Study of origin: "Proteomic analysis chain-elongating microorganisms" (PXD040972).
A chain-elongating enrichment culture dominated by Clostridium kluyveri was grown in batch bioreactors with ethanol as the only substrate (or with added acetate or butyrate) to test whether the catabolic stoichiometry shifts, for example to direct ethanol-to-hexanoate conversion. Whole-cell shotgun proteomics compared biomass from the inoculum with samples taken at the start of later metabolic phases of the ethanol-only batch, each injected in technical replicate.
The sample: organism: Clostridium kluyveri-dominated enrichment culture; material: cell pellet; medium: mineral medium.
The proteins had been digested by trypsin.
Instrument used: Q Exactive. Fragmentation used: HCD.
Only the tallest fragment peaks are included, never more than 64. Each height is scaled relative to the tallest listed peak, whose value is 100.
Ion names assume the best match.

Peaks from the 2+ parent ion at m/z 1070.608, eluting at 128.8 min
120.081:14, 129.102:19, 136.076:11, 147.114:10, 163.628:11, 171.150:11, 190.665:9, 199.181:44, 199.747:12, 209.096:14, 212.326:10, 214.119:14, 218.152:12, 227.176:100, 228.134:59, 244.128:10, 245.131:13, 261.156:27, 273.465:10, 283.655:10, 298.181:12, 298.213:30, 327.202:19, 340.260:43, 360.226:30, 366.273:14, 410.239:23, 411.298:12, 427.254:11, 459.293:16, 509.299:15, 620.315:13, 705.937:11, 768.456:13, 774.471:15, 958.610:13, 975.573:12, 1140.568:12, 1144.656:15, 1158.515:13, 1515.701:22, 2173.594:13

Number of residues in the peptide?
20 residues long.

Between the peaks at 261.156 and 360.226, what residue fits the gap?
The difference is 99.070, which corresponds to valine (V), residue mass 99.068.

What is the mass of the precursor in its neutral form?
Mass (neutral) 2139.201 Da, computed as (m/z − 1.00728) × 2.

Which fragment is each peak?
mz,ion
129.102,y1-H2O
147.114,y1
199.181,a2
214.119,internal VN
227.176,b2
244.128,y2-NH3
261.156,y2
298.213,internal IIA
340.260,b3
360.226,y3
411.298,internal LIIA
427.254,internal IIAE
459.293,y4
768.456,b7
774.471,y7
958.610,y9
1144.656,y11

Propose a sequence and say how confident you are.
1. LLIIAEDVEGEALTTLVVNK [very high]

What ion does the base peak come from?
At m/z 227.176 the ion is b2, which denotes the first 2 residues (LL), charge 1+.

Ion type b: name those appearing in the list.
b2, b3 and b7.

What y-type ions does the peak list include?
y1, y2, y3, y4, y7, y9 and y11.